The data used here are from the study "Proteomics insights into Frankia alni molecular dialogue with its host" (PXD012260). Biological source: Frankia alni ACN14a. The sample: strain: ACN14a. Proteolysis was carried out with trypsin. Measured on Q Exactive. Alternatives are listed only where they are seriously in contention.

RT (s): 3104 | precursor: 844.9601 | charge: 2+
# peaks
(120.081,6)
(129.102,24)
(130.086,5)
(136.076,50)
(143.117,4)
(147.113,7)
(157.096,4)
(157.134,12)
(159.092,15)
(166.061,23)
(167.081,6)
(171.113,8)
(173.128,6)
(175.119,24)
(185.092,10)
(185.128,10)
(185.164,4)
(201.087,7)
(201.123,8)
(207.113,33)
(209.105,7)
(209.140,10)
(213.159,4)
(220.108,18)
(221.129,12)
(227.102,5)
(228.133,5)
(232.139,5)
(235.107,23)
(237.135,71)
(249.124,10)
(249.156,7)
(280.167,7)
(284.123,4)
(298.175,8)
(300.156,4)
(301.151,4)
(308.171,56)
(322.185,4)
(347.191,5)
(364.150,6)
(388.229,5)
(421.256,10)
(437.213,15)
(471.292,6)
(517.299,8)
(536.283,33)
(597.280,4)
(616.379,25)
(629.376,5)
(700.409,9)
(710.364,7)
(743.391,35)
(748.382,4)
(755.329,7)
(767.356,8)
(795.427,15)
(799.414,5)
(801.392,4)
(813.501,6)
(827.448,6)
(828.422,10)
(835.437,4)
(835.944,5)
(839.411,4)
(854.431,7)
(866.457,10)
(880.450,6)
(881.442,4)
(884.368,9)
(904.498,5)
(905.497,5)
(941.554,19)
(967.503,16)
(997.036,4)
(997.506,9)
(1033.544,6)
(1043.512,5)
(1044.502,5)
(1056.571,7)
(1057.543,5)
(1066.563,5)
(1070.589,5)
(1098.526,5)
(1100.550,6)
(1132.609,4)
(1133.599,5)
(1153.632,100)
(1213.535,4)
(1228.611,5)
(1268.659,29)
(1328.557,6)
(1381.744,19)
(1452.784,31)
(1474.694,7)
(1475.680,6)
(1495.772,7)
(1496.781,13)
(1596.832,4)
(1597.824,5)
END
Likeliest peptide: VHALDPDQLAAAVAAAR, probability 99%
Modified residues: none | Chemical formula: C73H121N23O23 | Calculated mass: 1687.9006 Da | Share of listed intensity explained: 45% | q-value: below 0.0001 | Source protein: Phenylalanine--tRNA ligase alpha subunit (pheS, Q0RFA3) | Protein positions: 13-29 | Order taken from the database: A11-V13
Ions assigned:
y(12): 1153.632
b(2): 237.135
b(3): 308.171
b(5): 536.283
y(15): 1452.784
y(13): 1268.659
y(1): 175.119
y(14): 1381.744
y(10): 941.554
y(16) 2+: 795.427
int(HALD): 437.213
b(16)-H2O: 1496.781
int(AL-CO): 157.134
int(AL): 185.128
b(4): 421.256
a(2): 209.140
y(8): 700.409
int(AV): 171.113
int(HA): 209.105
y(11): 1056.571
y(9): 813.501
y(7): 629.376
b(10)-NH3: 1043.512
y(4): 388.229
int(ALD): 300.156
int(HAL): 322.185
int(AV-CO): 143.117
Likely co-fragmented peptide: YAESSPSIVTPLNKYIGYEEAAK, 3+, precursor 844.10. Ions: y(1) 147.113, b(2) 235.107, b(3) 364.150, y(7) 767.356, y(13) 1495.772, y(14) 1596.832